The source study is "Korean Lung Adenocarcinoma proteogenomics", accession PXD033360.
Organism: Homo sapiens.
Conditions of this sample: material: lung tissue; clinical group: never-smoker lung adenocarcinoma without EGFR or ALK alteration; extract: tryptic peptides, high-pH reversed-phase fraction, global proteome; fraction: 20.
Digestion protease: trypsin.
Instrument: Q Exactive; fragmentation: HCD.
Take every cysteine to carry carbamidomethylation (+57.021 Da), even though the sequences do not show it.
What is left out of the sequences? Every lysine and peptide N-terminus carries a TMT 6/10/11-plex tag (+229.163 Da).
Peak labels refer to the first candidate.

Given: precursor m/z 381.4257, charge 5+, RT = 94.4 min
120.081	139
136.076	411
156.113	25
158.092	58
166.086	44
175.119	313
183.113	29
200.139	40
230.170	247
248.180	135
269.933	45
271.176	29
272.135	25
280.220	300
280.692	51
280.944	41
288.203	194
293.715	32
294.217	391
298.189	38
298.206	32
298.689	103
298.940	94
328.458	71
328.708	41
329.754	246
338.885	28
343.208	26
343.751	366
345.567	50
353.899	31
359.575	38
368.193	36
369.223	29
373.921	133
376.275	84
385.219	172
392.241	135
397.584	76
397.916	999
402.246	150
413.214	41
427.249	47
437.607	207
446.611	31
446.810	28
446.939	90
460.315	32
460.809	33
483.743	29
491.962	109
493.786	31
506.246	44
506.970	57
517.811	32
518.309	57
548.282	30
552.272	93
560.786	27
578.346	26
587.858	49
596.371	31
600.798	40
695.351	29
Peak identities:
397.916 → b6+++
136.076 → immonium Y
294.217 → b1++
343.751 → b2++
175.119 → y1
230.170 → whole tag
288.203 → y2
385.219 → y3-NH3
402.246 → y3
120.081 → immonium F
552.272 → y8-NH3++
446.939 → b7+++
158.092 → y1-NH3
587.858 → b6-NH3++
506.246 → int(PHRD)
600.798 → y9-NH3++
359.575 → b5+++
460.809 → b4++
596.371 → b6++
548.282 → y4-NH3
271.176 → y2-NH3
483.743 → y7-NH3++
695.351 → y5-NH3
560.786 → y8++
272.135 → int(RD)
Match: KVPHRDFYNIR
ID confidence: 99%
PTMs: only the fixed ones; Elemental formula: C82[13C]8H141N23[15N]2O20; Monoisotopic mass: 1902.0994 Da; Mass error: -3.8 ppm; Share of listed intensity explained: 60%; Cleavages seen: 10 of 10; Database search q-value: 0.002; Taxon: Homo sapiens